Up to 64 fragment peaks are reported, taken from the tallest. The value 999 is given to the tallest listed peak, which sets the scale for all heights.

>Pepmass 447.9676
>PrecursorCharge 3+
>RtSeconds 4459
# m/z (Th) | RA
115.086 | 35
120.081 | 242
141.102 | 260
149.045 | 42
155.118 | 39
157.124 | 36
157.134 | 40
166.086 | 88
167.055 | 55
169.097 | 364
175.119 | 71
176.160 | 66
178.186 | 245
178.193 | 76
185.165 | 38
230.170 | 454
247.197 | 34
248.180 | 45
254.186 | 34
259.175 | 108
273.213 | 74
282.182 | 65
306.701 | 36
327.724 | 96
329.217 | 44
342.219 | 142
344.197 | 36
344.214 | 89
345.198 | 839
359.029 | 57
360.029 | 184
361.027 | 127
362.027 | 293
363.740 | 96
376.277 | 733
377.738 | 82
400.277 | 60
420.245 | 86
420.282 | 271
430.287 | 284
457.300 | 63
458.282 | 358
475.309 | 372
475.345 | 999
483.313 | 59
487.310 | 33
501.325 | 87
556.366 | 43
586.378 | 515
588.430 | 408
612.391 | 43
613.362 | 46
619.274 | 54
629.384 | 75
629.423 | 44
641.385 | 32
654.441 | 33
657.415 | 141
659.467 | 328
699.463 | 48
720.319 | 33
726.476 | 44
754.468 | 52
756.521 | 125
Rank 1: (tmt)-VTRPAVLK(tmt)
Chance of being right: 35%
Alternative assignments: (tmt)-TVNIPVLK(tmt), 25%; something else, 40%
Another sequence also explains some of the peaks.
Identified fragments for the first candidate: y1+ = 376.277, tag ion = 230.170, y3+ = 588.430, b7-NH3++ = 475.309, y4+ = 659.467, b2+ = 430.287, y5+ = 756.521, b5++ = 377.738

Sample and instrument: This sample is of Homo sapiens origin. Micro-dissected arteriolar rings lysed in urea/thiourea/CHAPS buffer, FASP tryptic digestion, TMT 10-plex labelling, pooled, high-pH reverse-phase offline fractionation, low-pH nano-LC-MS/MS with data-dependent top-15 HCD on Orbitrap. Digested with trypsin. The instrument in this experiment was Q Exactive; ions were fragmented by HCD.